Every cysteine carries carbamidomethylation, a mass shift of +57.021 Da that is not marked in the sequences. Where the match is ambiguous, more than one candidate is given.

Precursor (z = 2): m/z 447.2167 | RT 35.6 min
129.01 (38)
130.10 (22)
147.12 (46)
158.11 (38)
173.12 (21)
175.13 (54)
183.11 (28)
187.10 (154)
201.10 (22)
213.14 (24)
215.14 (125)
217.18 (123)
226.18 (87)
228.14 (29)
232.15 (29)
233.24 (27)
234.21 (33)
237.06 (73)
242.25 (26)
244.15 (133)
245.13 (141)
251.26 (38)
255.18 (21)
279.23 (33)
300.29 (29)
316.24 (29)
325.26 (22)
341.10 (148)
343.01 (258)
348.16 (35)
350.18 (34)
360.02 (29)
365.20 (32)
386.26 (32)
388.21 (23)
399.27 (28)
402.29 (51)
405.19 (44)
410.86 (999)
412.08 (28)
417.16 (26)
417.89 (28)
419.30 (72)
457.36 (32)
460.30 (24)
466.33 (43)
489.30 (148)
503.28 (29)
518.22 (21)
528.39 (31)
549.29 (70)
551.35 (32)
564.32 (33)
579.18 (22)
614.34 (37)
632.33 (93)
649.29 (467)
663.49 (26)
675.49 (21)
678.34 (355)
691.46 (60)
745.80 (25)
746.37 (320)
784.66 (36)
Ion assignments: y1 +K at 147.12 | y2 +P at 244.15 | y4 +SA at 402.29 | y5 +S at 489.30 | y6 +C at 649.29 | y7 +P at 746.37 | b2 +FP at 245.13 | b3 +C at 405.19 | b5 +SS at 579.18 | y2-H2O at 226.18 | a2 at 217.18 | y6-NH3 or b6-H2O at 632.33
Assignment: FPCSSAPK - high, 99%
Mods: only the fixed ones | Calculated mass: 892.4113 Da | Cleavages seen: 7 of 7 | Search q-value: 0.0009

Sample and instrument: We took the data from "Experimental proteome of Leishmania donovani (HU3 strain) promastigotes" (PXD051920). Source species: Leishmania donovani. Sample details: strain: HU3; material: promastigote cells; time: mid-logarithmic growth phase; medium: RPMI with 10% fetal bovine serum and hemin. Proteins were cut into peptides with trypsin. Data acquired on LTQ Orbitrap Velos. Fragment m/z values are accurate only to about 0.5.